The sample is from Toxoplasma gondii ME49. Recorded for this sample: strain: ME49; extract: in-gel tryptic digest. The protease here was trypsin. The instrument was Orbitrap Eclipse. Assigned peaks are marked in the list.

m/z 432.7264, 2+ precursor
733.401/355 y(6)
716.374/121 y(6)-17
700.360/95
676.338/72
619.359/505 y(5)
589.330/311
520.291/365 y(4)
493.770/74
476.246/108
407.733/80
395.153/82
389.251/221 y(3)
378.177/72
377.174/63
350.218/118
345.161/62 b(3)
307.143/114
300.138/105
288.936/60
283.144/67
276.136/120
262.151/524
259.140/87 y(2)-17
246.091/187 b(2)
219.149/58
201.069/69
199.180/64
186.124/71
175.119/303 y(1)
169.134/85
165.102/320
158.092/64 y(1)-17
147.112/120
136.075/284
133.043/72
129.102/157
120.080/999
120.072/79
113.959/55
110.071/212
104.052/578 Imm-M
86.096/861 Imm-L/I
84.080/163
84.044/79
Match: MNVMLTR
Match probability: 0.99
Mods: none; Calculated mass: 863.4357 Da; Bonds covered: 5 of 6; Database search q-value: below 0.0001; From protein: AAA family protein (TGME49_211690, S8GHS9); Taxon: Toxoplasma gondii; Measured neutral mass: 863.438 Da; Residues whose order the peaks leave open: L5-T6